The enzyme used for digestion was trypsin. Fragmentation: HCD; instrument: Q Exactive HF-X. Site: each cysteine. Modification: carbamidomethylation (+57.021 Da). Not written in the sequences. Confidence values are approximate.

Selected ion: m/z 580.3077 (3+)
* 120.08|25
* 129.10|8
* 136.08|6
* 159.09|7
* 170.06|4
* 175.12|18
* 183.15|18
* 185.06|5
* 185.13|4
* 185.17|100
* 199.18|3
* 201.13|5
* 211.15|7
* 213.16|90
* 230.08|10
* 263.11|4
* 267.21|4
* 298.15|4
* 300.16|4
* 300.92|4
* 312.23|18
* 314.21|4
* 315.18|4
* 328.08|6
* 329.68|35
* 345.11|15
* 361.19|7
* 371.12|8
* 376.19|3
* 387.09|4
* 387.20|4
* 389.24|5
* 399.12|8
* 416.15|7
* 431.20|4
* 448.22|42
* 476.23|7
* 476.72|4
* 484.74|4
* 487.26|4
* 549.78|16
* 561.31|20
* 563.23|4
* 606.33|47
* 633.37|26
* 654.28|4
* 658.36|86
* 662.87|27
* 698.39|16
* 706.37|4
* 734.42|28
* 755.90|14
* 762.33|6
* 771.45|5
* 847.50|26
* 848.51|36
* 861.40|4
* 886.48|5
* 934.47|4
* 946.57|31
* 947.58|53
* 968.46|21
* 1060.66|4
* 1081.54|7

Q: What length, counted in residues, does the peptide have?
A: Length: 14 residues.

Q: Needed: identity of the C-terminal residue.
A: It is arginine (R).

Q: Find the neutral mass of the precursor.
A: Neutral mass = 3 × (m/z − 1.00728) = 1737.901 Da.

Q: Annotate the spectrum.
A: y1 +R (175.12), y3 +GE (361.19), y4 +S (448.22), y5 +I (561.31), y6 +P (658.36), y6^2 (329.68), y7 +L (771.45), y8 +D (886.48), b5 (706.37), b7 +FD (968.46), b7^2 (484.74), b8 +L (1081.54), b7-NH3^2 (476.23), internal DLF (376.19), Imm-F (120.08), Imm-Y (136.08), Imm-W (159.09)

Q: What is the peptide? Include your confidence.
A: WKYDLFDLPISGER [near certain, 99%]
Likely also present: VLVITPFLEK (2+, m/z 579.87): b2 (213.16), b3 (312.23), y3 (389.24), y5 (633.37), y6 (734.42), y7 (847.50), y8 (946.57)